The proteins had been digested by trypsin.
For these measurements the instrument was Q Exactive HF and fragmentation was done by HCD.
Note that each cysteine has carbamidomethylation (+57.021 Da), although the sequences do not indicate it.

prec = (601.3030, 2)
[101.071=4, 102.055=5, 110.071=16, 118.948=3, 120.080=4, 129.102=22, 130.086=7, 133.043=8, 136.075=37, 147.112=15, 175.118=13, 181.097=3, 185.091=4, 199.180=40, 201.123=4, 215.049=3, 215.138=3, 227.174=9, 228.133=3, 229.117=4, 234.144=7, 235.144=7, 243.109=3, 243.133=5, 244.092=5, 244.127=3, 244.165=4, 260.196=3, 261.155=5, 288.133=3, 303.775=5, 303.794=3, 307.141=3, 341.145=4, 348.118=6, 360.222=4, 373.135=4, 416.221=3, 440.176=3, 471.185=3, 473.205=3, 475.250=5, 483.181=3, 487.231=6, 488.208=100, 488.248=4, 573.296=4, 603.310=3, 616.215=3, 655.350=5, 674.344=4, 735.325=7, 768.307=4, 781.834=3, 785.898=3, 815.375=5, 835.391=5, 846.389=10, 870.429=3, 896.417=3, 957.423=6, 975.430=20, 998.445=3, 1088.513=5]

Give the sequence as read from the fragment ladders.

The 2+ precursor ion, m/z 601.3030, has neutral mass 1200.591 Da.

y series | from C-terminus | start H2O + H+ (19.018):
y1 147.112: +128.094 = K
y2 261.155: +114.043 = N
y3 360.222: +99.067 = V
y4 475.250: +115.028 = D
y5 603.310: +128.060 = Q
y6 674.344: +71.034 = A
y8 846.389: +172.045 = a gap that fits D + G (order open)
y9 975.430: +129.041 = E
y10 1088.513: +113.083 = L/I
MH+ exceeds the last y ion by 113.09, corresponding to L/I

Partial sequence: LLE<gap 172.045>AQDVNK. L = Leu or Ile.

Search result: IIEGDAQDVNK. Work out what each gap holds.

172.045: GD, 172.048 by calculation
Peptide mass: 1200.599 Da (calculated).

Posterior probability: 99%
Annotated peaks: [(199.180, "a2"), (129.102, "y1-H2O"), (975.430, "y9"), (147.112, "y1"), (846.389, "y8"), (227.174, "b2"), (130.086, "y1-NH3"), (957.423, "y9-H2O"), (244.092, "int GDA"), (1088.513, "y10"), (261.155, "y2"), (475.250, "y4"), (102.055, "imm. E"), (674.344, "y6"), (360.222, "y3"), (101.071, "imm. Q"), (373.135, "int EGDA"), (603.310, "y5"), (244.127, "y2-NH3")]